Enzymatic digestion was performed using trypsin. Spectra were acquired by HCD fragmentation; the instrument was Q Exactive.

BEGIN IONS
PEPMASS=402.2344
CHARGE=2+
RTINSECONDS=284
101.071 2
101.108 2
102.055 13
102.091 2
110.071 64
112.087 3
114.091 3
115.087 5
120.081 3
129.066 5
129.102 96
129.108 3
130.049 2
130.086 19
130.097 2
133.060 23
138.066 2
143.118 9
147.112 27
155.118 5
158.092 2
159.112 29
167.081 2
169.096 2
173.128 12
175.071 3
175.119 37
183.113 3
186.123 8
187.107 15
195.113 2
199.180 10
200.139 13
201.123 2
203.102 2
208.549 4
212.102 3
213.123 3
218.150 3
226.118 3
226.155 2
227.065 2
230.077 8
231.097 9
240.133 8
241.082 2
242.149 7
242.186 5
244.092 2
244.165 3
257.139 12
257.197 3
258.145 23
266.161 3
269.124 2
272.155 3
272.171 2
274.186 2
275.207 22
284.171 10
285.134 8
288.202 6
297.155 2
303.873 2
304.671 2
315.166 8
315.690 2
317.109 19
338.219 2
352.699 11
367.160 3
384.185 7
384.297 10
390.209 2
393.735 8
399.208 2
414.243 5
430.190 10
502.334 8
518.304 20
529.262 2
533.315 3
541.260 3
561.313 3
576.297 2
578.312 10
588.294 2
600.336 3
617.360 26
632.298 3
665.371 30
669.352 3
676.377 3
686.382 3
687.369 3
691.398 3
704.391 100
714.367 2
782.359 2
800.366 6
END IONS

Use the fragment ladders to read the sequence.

The precursor is at m/z 402.2344, its charge is 2+, and its neutral mass is 802.454 Da.

y ions, from the C-terminus, starting at water plus a proton (19.018):
y1 147.112: +128.094 = K
y2 275.207: +128.095 = K
y4 502.334: +227.127 = a mass that would fit A + R, or L/I + N, or Q + V
y5 617.360: +115.026 = D
y6 704.391: +87.031 = S
Final y -> MH+: 99.07 = V

Stepping through the b ions from the N-terminus, beginning from a proton (1.007):
b2 187.107: +186.100 = a mass that would fit S + V
b? 529.262: +342.155 = a gap, not read here
Interval from the last b ion to the full peptide (MH+ less H2O): 256.19 = maybe K + K

These singly charged ions give only part of the sequence: VSD{227.127}KK.

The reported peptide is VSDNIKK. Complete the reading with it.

227.127 = NI (calculated 227.127)
The peptide's calculated mass is 802.455 Da.

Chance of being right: 99%
Annotated peaks: 704.391 y6 | 129.102 y1-H2O | 159.112 a2 | 147.112 y1 | 617.360 y5 | 275.207 y2 | 317.109 int. SDN | 130.086 y1-NH3 | 187.107 b2 | 352.699 y6^2 | 430.190 int. SDNI | 502.334 y4 | 257.197 y2-H2O | 600.336 y5-NH3 | 687.369 y6-NH3 | 686.382 y6-H2O | 101.108 imm(K) | 529.262 b5 | 169.096 b2-H2O